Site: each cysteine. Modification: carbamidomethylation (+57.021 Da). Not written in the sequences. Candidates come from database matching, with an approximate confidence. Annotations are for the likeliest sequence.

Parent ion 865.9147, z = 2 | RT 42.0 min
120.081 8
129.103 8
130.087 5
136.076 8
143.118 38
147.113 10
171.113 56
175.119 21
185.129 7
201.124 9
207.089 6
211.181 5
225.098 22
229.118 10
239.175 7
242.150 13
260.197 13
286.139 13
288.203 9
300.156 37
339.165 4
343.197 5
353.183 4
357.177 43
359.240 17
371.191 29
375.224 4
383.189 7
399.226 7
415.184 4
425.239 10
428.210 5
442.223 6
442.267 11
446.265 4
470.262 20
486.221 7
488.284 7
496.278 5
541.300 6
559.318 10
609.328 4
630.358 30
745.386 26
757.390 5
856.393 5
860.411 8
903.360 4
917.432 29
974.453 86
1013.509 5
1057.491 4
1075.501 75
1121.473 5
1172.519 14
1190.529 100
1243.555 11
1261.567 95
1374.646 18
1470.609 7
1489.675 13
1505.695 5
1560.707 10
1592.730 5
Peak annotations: y1 +R at 175.119, y2 +I at 288.203, y3 +A at 359.240, y4 +E at 488.284, y5 +A at 559.318, y6 +A at 630.358, y7 +D at 745.386, y8 +D at 860.411, y9 +G at 917.432, y10 +G at 974.453, y11 +T at 1075.501, y12 +D at 1190.529, y13 +A at 1261.567, y14 +L at 1374.646, y15 +D at 1489.675, y16 +A at 1560.707, b2 +AV at 171.113, b3 +A at 242.150, b4 +D at 357.177, b5 +L at 470.262, b6 +A at 541.300, b14 at 1243.555, y11-18 at 1057.491, b4-18 at 339.165, a2 at 143.118, a5 at 442.267, internal LA at 185.129, internal DL-28 at 201.124, internal DL at 229.118, internal VAD at 286.139, internal ADL at 300.156, internal ADLA at 371.191, internal VADL at 399.226, internal DLAD at 415.184
Sequences that fit:
1. AVADLADTGGDDAAEAIR (prob. 0.99)
Mods: none; Precursor error: +1.7 ppm; Matched intensity: 81%; Bonds covered: 16 of 17; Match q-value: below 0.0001; Protein match: Arginine biosynthesis bifunctional protein ArgJ (argJ, Q0RFA7); Protein positions: 128-145; Protein's organism: Frankia alni; Precursor neutral mass: 1729.815 Da; Residues the ladder does not order: A1-V2

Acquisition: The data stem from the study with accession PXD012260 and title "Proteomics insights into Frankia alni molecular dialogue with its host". Derived from Frankia alni ACN14a. The sample: strain: ACN14a. Digestion protease: trypsin. Spectrometer: Q Exactive.